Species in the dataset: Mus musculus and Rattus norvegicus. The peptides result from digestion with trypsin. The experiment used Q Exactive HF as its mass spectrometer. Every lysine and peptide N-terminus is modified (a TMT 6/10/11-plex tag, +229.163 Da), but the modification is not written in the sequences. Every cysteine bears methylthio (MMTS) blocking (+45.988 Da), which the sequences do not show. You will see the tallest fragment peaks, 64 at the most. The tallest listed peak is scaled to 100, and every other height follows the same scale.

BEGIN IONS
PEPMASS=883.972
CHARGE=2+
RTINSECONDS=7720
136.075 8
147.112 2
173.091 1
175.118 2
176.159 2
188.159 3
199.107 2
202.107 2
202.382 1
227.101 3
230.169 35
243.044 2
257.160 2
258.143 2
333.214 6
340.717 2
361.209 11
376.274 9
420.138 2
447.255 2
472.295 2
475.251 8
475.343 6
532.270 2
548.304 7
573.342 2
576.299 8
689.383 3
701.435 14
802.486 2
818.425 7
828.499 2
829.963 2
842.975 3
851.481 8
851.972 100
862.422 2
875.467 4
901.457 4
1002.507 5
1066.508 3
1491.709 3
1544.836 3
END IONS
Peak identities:
ion	m/z
y1	376.274
y2	475.343
y4	701.435
y5	802.486
b1	361.209
b2	475.251
b3	576.299
b4	689.383
b5	818.425
b7	1066.508
b6-CH4SO	901.457
b7-CH4SO	1002.507
a1	333.214
a2	447.255
a3	548.304
precursor-CH4SO(2+)	851.972
precursor-NH3(2+)	875.467
intact tag	230.169
First choice: MNTLEM[Oxidation]TPEVK
Chance of being right: 99%
Elemental formula: C70[13C]8H133N15[15N]2O24S2 | Share of listed intensity explained: 78% | Precursor neutral mass: 1765.929 Da | Stretches of unproven order: P8-E9